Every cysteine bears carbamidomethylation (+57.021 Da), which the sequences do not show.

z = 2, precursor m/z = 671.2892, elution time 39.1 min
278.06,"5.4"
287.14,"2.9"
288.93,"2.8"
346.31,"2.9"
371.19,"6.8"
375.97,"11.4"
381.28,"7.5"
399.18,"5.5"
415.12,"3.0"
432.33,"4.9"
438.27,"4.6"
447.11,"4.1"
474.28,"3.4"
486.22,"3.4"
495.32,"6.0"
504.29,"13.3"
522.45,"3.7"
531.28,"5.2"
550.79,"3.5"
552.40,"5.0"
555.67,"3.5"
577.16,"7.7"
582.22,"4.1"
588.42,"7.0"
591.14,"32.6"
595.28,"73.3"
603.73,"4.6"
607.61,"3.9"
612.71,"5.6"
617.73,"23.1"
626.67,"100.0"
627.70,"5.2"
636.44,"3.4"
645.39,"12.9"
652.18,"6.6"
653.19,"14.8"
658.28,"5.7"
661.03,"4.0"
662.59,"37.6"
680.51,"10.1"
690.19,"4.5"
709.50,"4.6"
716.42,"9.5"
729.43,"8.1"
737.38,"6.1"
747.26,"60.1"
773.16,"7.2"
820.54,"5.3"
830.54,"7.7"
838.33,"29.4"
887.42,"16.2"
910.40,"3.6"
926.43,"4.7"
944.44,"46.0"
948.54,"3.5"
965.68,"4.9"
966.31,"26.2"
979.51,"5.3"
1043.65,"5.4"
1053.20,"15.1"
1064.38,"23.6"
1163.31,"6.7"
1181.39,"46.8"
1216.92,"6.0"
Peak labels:
y4 288.93
y5 +S 375.97
y6 +A 447.11
y7 +G 504.29
y9 +GE 690.19
y10 +G 747.26
y11 +Y 910.40
y13 +PG 1064.38
b3 +GYG 278.06
b6 +PGY 595.28
b7 +G 652.18
b9 +GE 838.33
b11 +GA 966.31
b12 +S 1053.20
b14 +GA 1181.39
y7-18 486.22
b6-18 577.16
b14-18 1163.31
prec-18^2+ 662.59
Proposed peptide: GYGPGYGGEGASGAAA, 99%
Error: +0.4 ppm | Intensity explained: 46% | Protein match: Major ampullate spidroin 3C variant 1 (MaSp3C1, A0A8X6USJ2) | Organism: Nephila pilipes | Measured neutral mass: 1340.564 Da | Peptide ends: one end was not made by the enzyme | Residues the ladder does not order: G1-G3, P4-G5, G8-E9, G13-A14

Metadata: Sample origin: Nephila pilipes. Recorded for this sample: material: dragline silk. Proteins were proteolysed with trypsin. Acquisition instrument: LTQ Orbitrap. Fragments were measured at unit resolution, so match them within 0.5 m/z.